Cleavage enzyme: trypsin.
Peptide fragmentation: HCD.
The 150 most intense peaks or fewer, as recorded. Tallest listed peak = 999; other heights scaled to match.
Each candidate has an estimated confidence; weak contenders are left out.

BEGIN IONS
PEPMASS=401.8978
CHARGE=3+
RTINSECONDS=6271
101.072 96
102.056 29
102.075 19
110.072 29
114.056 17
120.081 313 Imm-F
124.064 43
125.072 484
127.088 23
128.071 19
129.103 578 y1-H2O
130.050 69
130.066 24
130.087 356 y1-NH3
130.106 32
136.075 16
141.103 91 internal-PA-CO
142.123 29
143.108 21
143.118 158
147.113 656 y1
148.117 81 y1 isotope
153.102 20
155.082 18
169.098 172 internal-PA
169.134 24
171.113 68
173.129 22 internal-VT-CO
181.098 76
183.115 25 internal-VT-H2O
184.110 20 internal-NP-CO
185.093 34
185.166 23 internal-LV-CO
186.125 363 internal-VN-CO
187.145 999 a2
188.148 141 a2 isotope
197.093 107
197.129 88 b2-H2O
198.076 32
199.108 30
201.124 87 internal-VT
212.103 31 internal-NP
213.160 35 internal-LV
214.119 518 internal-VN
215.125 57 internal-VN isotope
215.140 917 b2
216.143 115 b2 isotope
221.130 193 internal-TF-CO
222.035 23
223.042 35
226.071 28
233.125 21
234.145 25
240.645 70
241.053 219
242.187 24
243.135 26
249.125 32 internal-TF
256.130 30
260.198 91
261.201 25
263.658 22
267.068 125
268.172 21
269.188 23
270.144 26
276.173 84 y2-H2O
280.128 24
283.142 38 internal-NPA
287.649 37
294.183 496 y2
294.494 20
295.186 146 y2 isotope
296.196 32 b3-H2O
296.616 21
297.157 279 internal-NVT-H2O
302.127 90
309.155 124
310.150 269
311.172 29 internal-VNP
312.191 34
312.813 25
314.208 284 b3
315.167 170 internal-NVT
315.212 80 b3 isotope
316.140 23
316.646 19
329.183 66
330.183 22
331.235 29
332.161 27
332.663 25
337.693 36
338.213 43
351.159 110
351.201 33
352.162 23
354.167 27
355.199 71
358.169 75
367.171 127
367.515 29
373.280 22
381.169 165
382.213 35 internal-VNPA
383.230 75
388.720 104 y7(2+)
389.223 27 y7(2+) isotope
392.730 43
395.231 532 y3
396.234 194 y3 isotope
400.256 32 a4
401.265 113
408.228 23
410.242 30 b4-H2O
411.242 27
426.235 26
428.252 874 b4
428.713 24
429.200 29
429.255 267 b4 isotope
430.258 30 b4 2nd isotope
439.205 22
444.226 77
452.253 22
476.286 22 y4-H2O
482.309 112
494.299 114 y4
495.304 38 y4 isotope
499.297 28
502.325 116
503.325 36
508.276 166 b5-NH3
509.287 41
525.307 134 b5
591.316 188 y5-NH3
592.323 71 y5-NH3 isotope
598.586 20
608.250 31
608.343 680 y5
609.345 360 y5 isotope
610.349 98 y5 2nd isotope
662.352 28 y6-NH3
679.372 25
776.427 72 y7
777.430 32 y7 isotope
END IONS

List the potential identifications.
TLVNPANVTFK
Assignment confidence: almost certain
Other possibilities: -